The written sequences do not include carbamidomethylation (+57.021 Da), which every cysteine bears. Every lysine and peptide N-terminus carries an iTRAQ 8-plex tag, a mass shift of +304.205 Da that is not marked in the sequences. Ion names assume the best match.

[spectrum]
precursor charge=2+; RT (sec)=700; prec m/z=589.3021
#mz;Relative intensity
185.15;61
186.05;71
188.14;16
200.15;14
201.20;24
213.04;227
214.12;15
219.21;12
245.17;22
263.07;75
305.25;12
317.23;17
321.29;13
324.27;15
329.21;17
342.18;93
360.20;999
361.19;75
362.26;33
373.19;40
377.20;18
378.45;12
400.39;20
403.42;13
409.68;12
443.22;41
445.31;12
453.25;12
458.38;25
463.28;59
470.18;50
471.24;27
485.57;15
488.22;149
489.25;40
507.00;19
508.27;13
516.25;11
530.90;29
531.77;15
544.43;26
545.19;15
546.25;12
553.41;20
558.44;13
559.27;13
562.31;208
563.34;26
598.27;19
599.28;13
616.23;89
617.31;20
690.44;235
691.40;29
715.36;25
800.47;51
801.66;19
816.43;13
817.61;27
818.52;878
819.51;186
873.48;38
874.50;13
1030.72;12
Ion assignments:
245.17 → y2-18
263.07 → y2
342.18 → y3-18
360.20 → y3
361.19 → y3 M+1
362.26 → b1
463.28 → b2
470.18 → y4-18
488.22 → y4
489.25 → y4 M+1
544.43 → b3-18
562.31 → b3
563.34 → b3 M+1
616.23 → y5
617.31 → y5 M+1
690.44 → b4
691.40 → b4 M+1
715.36 → y6
800.47 → b5-18
801.66 → b5-18 M+1
818.52 → b5
819.51 → b5 M+1
Match: GTVQQPDE
Confidence: 0.99
Competing matches: none in contention
Elemental formula: C42[13C]7H80N13[15N]O19
Monoisotopic mass: 1176.5929 Da
Precursor mass error: -2.8 ppm
Intensity explained: 76%
Cleavages seen: 6 of 7

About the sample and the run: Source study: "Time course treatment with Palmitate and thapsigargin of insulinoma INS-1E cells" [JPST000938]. Organism: Rattus rattus. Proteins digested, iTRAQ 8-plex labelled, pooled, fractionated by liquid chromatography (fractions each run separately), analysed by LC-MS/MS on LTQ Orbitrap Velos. Sample conditions: material: INS-1E insulinoma cells; strain: INS-1E. Proteolytic enzyme: trypsin. Acquisition details: instrument LTQ Orbitrap Velos, fragmentation CID. MS2 resolution: low (0.5 m/z tolerance).